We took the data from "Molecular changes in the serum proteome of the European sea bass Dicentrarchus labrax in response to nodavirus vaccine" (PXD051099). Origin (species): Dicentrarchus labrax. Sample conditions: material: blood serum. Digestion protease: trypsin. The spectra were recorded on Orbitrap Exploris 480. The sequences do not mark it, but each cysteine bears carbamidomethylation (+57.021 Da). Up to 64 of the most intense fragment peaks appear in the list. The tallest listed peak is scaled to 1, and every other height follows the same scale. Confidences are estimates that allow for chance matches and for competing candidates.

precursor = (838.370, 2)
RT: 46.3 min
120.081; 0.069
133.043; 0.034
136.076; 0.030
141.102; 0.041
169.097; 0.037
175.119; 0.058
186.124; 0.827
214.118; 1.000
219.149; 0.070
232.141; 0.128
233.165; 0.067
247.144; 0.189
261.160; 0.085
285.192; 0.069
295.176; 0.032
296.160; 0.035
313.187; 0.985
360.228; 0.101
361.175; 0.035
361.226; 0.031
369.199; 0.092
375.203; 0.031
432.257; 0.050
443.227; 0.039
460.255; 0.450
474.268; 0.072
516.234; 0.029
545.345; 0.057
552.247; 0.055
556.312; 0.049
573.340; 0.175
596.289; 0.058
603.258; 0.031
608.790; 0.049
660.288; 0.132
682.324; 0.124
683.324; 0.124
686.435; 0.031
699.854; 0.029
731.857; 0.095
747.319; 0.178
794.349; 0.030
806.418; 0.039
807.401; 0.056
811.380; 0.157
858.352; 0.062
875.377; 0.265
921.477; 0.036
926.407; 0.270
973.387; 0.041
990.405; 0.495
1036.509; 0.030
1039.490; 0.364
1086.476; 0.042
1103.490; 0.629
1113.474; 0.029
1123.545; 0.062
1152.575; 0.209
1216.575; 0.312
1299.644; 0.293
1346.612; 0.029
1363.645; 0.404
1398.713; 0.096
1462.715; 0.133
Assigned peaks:
175.12 y1 +R
361.23 y3 +VS
921.48 y8
1036.51 y9 +D
1123.55 y10 +S
120.08 imm F
133.04 imm C(cam)
136.08 imm Y
Suggested sequence: YTCQSDGENFIVSR
Probability correct: 0.90
Theoretical neutral mass: 1674.7308 Da; Bond coverage: 5 of 13; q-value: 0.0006; Species: Dicentrarchus labrax; Order not fixed by the main ion series: Y1-Q4, G7-I11, V12-S13